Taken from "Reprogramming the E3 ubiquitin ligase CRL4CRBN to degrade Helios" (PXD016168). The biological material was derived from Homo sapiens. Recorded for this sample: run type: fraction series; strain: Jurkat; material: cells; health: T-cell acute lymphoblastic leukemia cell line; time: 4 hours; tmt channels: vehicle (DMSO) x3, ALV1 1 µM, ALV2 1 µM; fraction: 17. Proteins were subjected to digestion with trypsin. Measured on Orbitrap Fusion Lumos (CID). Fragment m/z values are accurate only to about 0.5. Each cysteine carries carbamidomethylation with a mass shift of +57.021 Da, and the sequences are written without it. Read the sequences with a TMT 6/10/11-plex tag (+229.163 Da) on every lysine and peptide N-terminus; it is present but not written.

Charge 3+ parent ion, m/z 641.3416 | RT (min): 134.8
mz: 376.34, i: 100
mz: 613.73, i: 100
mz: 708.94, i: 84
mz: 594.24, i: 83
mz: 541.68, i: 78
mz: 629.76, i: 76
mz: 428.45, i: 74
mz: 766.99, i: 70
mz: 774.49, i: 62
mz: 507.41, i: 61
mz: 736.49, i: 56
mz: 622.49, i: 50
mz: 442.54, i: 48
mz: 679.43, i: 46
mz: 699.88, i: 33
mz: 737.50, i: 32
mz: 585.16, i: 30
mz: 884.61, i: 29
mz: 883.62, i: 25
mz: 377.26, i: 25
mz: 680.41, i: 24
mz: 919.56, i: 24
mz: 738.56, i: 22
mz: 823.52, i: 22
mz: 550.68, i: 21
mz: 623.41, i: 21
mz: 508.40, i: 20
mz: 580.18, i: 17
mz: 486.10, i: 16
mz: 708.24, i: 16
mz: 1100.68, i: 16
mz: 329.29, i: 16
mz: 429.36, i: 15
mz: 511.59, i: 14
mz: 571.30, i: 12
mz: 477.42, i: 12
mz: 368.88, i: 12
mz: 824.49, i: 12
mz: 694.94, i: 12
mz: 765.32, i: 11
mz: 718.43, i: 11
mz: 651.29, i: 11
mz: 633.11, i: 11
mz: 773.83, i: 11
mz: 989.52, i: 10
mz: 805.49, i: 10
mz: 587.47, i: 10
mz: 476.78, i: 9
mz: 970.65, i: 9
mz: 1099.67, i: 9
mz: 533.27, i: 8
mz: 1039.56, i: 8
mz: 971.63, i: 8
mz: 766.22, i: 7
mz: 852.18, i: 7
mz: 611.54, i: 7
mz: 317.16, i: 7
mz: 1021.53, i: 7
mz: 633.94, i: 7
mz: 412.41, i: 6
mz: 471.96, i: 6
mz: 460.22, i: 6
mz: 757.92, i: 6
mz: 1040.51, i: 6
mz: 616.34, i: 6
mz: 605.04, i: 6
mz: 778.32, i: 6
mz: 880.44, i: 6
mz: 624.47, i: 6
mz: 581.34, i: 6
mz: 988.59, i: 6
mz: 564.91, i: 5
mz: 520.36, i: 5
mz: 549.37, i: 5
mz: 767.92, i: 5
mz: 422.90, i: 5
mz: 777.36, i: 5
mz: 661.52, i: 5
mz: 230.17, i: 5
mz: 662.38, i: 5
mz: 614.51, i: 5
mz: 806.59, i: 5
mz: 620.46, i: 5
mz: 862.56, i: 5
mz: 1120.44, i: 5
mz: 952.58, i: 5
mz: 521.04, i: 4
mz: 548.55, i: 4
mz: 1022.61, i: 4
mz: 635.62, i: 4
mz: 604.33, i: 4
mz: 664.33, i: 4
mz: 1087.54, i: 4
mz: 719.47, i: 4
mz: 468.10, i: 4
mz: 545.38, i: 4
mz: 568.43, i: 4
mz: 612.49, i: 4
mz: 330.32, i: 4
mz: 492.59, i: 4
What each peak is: 376.34: y1+; 507.41: y2+; 679.43: y4+; 736.49: y5+; 823.52: y6+; 952.58: y7+; 476.78: y7++; 1039.56: y8+; 520.36: y8++; 329.29: b1+; 428.45: b2+; 883.62: b6+; 442.54: b6++; 970.65: b7+; 486.10: b7++; 1099.67: b8+; 550.68: b8++; 773.83: b13++; 661.52: y4-H2O+; 805.49: y6-H2O+; 1021.53: y8-H2O+; 541.68: b8-H2O++; 611.54: a4+; 368.88: y5++ or b5++; 594.24: b9++ or y9++; 622.49: y3+ or b10++; 718.43: y5-H2O+ or b5-H2O+; 377.26: y1+ isotope; 429.36: b2+ isotope; 508.40: y2+ isotope; 680.41: y4+ isotope; 737.50: y5+ isotope; 806.59: y6-H2O+ isotope; 824.49: y6+ isotope; 1022.61: y8-H2O+ isotope; 1040.51: y8+ isotope
Top candidate: VVPNPFSESGGDMK
Estimated confidence: 0.99
Modified residues: only the fixed ones
Chemical formula: C79[13C]8H138N18[15N]2O26S
Calculated mass: 1921.0021 Da
Share of listed intensity explained: 51%
Backbone bonds with an ion: 9 of 13
Source protein: DNA ligase 3 (LIG3, P49916)
Observed mass: 1921.003 Da
Order not fixed by the main ion series: P3-F6, G11-D12